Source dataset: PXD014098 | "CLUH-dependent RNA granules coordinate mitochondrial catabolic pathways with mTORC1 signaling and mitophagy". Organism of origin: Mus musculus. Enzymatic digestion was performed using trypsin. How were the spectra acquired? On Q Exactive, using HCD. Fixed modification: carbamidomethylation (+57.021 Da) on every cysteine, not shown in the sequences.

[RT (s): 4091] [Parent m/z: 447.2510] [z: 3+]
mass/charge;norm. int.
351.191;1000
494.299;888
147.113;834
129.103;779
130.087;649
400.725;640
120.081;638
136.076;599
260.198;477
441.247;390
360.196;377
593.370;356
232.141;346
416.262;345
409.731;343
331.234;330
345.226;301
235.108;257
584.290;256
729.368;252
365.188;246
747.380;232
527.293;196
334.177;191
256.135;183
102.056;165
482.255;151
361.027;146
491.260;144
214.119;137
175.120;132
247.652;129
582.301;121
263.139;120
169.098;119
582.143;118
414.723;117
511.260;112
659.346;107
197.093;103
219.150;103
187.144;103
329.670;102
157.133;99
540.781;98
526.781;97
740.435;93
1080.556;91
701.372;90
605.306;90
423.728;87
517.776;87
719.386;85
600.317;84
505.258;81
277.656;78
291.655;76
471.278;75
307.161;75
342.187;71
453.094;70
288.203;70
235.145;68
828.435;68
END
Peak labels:
ion	m/z
y1+ +K	147.113
y2+ +I	260.198
y3+ +A	331.234
y4+ +Y	494.299
y4++	247.652
y5+ +V	593.370
y6+ +F	740.435
b5+	600.317
b6+ +F	747.380
b7++ +V	423.728
b8++ +Y	505.258
b9+ +A	1080.556
b9++	540.781
y1-H2O+	129.103
y1-NH3+	130.087
b4-H2O+	511.260
b4-H2O++	256.135
b5-H2O+	582.301
b5-H2O++	291.655
b6-H2O+	729.368
b6-H2O++	365.188
b7-H2O+	828.435
b7-H2O++	414.723
a1+	102.056
a6+	719.386
precursor-H2O+++	441.247
int(YA)	235.108
int(VY-CO)	235.145
int(VY)	263.139
int(VYA)	334.177
immonium F	120.081
immonium Y	136.076
Match: EKRDAFVYAIK
Conf.: 0.99
Competing matches: none
Modifications: none
Monoisotopic mass: 1338.7296 Da
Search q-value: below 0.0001
Stretches of unproven order: E1-A5